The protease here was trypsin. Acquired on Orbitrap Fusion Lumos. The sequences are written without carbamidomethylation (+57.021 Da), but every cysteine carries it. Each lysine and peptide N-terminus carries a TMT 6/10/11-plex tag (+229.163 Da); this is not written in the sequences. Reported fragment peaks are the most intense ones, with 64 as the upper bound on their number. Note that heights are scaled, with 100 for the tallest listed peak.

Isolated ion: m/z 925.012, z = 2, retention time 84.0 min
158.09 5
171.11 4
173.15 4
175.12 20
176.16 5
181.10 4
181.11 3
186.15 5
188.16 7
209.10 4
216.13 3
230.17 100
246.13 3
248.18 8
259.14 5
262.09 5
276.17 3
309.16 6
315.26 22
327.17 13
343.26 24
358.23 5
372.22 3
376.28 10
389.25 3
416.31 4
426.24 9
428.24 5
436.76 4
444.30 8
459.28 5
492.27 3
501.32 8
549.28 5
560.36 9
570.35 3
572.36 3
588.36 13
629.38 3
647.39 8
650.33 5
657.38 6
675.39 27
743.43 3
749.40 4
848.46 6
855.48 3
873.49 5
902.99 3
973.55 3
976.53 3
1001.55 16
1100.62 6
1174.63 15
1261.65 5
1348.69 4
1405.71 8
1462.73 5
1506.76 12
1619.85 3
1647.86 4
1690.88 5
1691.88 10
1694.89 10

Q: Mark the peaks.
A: {"y1-NH3": 158.09, "y1": 175.12, "intact tag": 230.17, "y2-NH3": 259.14, "TC internal": 262.09, "y2": 276.17, "PTQ-H2O internal": 309.16, "a1": 315.26, "PTQ internal": 327.17, "b1": 343.26, "y3-NH3": 372.22, "y3": 389.25, "a2": 416.31, "PTQV internal": 426.24, "b2": 444.30, "b3": 501.32, "y4": 549.28, "a4": 560.36, "b4-H2O": 570.35, "b4": 588.36, "a5": 647.39, "y5": 650.33, "b5-H2O": 657.38, "b5": 675.39, "y6": 749.40, "y7": 848.46, "b7-H2O": 855.48, "b7": 873.49, "a8": 973.55, "y8": 976.53, "b8": 1001.55, "b9": 1100.62, "y10": 1174.63, "y11": 1261.65, "y12": 1348.69, "y13": 1405.71, "y14": 1506.76}

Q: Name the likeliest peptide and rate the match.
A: LTGSSPTQVVTCLTR
Confidence: firm

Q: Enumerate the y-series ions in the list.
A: y1, y2, y3, y4, y5, y6, y7, y8, y10, y11, y12, y13 and y14.

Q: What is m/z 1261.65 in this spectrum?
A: At m/z 1261.65 the ion is y11, which denotes the last 11 residues (SPTQVVTCLTR), charge 1+.

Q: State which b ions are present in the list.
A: b1, b2, b3, b4, b5, b7, b8 and b9.